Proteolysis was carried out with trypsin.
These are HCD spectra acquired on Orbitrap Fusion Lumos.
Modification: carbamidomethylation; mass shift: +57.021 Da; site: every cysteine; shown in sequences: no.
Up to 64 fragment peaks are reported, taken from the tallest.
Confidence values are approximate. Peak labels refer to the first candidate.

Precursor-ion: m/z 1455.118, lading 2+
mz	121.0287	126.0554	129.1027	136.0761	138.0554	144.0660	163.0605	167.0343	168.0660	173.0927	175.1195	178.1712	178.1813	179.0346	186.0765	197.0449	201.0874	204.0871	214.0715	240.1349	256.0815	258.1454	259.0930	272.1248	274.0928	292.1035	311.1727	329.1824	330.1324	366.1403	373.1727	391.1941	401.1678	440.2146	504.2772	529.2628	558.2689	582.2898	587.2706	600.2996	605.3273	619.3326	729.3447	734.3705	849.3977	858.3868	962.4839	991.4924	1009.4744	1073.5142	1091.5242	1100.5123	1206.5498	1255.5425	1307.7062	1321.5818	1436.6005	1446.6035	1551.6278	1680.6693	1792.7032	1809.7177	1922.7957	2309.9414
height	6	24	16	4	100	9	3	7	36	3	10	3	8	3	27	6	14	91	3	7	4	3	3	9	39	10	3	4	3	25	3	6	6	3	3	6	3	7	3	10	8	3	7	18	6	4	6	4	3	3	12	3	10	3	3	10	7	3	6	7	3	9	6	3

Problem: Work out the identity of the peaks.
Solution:
  734.3705 y6
  201.0874 b2
  1091.5242 y9
  600.2996 b6
  1321.5818 y11
  175.1195 y1
  1206.5498 y10
  1809.7177 y15
  272.1248 b3
  605.3273 y5
  1680.6693 y14
  1436.6005 y12
  729.3447 b7
  582.2898 b6-H2O
  1551.6278 y13
  849.3977 y7
  1922.7957 y16
  401.1678 b4
  962.4839 y8
  391.1941 y3
  529.2628 b5
  858.3868 b8
  329.1824 AEK internal
  1446.6035 precursor-NH3^2+
  2309.9414 y19
  1100.5123 b10
  373.1727 a4
  1792.7032 y15-NH3
  504.2772 y4
  311.1727 AEK-H2O internal
  173.0927 a2
  330.1324 EAE internal
  1073.5142 y9-H2O

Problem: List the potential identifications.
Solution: AEAEKAEEELEEDDDDELDETLSER
Conf.: high

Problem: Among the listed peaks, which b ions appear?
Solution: b2, b3, b4, b5, b6, b7, b8 and b10.

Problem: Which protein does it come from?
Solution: Mitochondrial import receptor subunit TOM22 homolog (Tomm22, Q9CPQ3, Mus musculus), residues 23 to 47.

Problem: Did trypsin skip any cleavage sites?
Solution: 1, after K5.

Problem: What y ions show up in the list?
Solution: y1, y3, y4, y5, y6, y7, y8, y9, y10, y11, y12, y13, y14, y15, y16 and y19.